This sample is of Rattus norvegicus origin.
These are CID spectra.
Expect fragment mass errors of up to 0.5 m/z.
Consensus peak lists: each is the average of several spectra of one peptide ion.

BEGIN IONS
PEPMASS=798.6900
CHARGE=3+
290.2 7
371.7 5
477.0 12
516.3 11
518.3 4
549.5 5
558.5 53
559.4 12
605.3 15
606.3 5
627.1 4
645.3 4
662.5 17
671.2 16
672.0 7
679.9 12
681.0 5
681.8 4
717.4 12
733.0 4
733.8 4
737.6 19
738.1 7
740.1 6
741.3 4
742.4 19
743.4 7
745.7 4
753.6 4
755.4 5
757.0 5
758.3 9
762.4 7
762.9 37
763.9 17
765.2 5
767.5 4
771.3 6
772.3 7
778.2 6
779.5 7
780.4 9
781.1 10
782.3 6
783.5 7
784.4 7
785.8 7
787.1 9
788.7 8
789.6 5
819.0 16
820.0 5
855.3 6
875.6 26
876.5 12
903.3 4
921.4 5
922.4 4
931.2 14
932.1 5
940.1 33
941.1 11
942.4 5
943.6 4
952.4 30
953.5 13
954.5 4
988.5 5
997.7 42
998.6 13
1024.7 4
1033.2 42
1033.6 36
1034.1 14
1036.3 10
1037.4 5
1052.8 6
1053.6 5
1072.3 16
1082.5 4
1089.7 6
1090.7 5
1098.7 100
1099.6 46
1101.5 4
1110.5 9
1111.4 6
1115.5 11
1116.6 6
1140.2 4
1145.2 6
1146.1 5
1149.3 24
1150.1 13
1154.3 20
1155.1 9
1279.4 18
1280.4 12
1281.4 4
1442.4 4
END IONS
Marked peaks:
- y2 +DR, 290.2
- y4 +VE, 518.3
- y5 +S, 605.3
- y6 +H, 742.4
- y7 +I, 855.3
- y8 +P, 952.4
- y8++, 477.0
- y9 +Y, 1115.5
- y9++, 558.5
- y11++ +QD, 679.9
- y12++ +D, 737.6
- y13++ +Y, 819.0
- y14++ +L, 875.6
- y15++ +E, 940.1
- y16++ +D, 997.7
- y17++ +A, 1033.2
- y18++ +M, 1098.7
- y19++ +T, 1149.3
- b5, 516.3
- b6 +E, 645.3
- b7 +L, 758.3
- b8 +Y, 921.4
- b9 +D, 1036.3
- b11 +QD, 1279.4
- b12 +Y, 1442.4
- b19++, 1110.5
- y5 13C, 606.3
- y6 13C, 743.4
- y8 13C, 953.5
- b9 13C, 1037.4
- y9 13C, 1116.6
- b11 13C, 1280.4
Hits:
* PTMADELYDQDYPIHSVEDR, very high, 99%
Modifications: none; Formula: C103H152N26O38S; Source protein: Glycine amidinotransferase, mitochondrial (Gatm, P50442); Residues: 216-235; Species: Rattus norvegicus; Order taken from the database: Q10-D11, V17-E18